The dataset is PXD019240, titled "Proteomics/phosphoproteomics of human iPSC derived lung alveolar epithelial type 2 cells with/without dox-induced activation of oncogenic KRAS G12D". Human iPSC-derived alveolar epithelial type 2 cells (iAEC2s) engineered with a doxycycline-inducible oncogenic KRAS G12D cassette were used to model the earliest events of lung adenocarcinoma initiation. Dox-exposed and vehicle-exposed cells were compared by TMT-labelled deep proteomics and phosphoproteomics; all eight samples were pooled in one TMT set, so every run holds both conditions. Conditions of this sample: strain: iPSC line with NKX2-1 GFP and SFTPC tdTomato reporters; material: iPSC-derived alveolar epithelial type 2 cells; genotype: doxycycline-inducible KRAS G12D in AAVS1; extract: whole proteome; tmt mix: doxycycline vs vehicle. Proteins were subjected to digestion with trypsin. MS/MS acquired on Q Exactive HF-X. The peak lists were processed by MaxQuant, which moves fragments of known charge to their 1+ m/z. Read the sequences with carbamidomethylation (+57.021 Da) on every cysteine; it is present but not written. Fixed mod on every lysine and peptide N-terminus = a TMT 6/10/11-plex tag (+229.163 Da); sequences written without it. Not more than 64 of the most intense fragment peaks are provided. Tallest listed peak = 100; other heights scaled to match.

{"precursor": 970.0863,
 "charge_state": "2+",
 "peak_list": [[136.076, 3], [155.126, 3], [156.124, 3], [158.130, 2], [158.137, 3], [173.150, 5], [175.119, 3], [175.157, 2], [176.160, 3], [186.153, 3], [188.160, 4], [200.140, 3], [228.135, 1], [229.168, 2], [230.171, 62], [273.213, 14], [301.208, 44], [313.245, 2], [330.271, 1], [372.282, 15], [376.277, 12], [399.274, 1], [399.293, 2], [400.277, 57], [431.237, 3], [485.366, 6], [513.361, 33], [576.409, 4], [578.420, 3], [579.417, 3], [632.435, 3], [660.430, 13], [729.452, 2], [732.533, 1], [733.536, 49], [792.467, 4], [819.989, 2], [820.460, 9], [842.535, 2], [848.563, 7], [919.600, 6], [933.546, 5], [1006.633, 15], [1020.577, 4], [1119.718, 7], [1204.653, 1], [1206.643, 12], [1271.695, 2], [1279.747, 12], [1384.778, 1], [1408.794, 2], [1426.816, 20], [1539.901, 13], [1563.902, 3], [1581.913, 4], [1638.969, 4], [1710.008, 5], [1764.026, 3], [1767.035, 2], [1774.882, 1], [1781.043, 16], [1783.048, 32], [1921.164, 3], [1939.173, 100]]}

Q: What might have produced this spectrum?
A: AVIFCLSADKK [high]

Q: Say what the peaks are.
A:
230.171 cleaved tag
273.213 a_1+
301.208 b_1+
372.282 a_2+
376.277 y_1+
400.277 b_2+
485.366 a_3+
513.361 b_3+
632.435 a_4+
660.430 b_4+
733.536 y_2+
792.467 a_5+
819.989 y_10++
820.460 b_5+
848.563 y_3+
919.600 y_4+
933.546 b_6+
1006.633 y_5+
1020.577 b_7+
1119.718 y_6+
1206.643 b_9+
1279.747 y_7+
1408.794 y_8-H2O+
1426.816 y_8+
1539.901 y_9+
1563.902 b_10+
1638.969 y_10+
1939.173 prec+

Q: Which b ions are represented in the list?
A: b1, b2, b3, b4, b5, b6, b7, b9 and b10.

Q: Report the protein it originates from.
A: Destrin (DSTN, P60981), residues 35 to 45.

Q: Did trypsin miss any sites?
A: 1 skipped, after K10.

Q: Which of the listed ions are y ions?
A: y1, y2, y3, y4, y5, y6, y7, y8, y9 and y10.